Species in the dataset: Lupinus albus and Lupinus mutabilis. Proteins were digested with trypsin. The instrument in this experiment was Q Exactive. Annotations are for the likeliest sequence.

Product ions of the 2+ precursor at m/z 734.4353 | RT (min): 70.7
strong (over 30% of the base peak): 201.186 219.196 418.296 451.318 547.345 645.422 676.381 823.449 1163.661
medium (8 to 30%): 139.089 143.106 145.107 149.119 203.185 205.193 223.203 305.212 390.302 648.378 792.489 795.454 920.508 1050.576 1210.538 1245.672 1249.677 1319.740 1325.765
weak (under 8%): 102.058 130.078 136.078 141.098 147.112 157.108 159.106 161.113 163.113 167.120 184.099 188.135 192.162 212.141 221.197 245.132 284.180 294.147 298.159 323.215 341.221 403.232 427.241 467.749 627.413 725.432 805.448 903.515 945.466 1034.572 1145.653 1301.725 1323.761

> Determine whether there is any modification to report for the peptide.
Yes, list an iTRAQ 8-plex tag on the N-terminus, deamidation on Q2 and an iTRAQ 8-plex tag on K7.

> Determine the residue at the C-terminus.
Lysine, K.

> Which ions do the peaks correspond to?
451.318 y(1) +K[+304.2054]; 645.422 y(3) +PP; 792.489 y(4) +F; 1050.576 y(6) +Q[+0.9840]E; 418.296 b(1) +[+304.2054]-L; 676.381 b(3) +Q[+0.9840]E; 823.449 b(4) +F; 920.508 b(5) +P; 627.413 y(3)-H2O; 903.515 y(5)-H2O; 390.302 a(1); 795.454 a(4); 725.432 parent-H2O++; 305.212 intact tag

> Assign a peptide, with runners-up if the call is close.
[+304.2054]-LQ[+0.9840]EFPPK[+304.2054] (confidence 0.99)

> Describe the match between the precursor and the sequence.
m/z calculated: 734.4370. Resulting error: -2.3 ppm.